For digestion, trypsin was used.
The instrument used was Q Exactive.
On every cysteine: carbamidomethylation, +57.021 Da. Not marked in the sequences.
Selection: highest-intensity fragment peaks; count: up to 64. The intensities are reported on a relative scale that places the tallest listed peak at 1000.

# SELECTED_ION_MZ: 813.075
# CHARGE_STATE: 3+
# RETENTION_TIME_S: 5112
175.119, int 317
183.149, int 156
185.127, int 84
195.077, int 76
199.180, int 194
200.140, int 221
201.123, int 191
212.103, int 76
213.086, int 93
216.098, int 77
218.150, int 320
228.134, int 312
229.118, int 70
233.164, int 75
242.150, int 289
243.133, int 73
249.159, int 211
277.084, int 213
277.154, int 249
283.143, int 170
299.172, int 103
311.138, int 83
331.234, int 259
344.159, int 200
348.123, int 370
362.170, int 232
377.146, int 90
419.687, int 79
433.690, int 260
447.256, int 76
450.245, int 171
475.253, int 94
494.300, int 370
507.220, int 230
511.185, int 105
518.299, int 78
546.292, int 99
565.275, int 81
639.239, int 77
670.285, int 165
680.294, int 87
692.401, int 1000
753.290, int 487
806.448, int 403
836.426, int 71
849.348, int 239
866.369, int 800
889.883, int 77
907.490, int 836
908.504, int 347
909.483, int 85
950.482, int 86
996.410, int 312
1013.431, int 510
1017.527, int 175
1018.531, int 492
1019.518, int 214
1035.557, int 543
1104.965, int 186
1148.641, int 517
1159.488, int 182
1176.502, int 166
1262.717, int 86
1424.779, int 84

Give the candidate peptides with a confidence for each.
M(+15.99)EAYQNLFYLLQTNPTYLAK
Confidence: very high
Runners-up: none

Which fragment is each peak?
692.40: y6
907.49: y8
866.37: b7
1035.56: y9
1148.64: y10
1013.43: b8
1018.53: y9-17
753.29: b6
806.45: y7
494.30: y4
348.12: b3
218.15: y2
996.41: b8-17
228.13: internal NL
242.15: internal LQ
331.23: y3
277.15: internal YL
849.35: b7-17
362.17: internal PTY
200.14: y2-18
277.08: b2
249.16: internal YL-28
344.16: internal QTN
201.12: y2-17
1159.49: b9-17
1017.53: y9-18
283.14: internal FY-28
1176.50: b9
511.19: b4
546.29: internal PTYLA
475.25: internal PTYL
213.09: b2-64
185.13: internal LA
1424.78: y12
311.14: internal FY
518.30: internal YLLQ
216.10: internal TN
639.24: b5
212.10: internal NP

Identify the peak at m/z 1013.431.
m/z 1013.431 = b8; the first 8 residues (MEAYQNLF), charge 1+.

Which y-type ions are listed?
y2, y3, y4, y6, y7, y8, y9, y10 and y12.

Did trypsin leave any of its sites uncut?
There are none.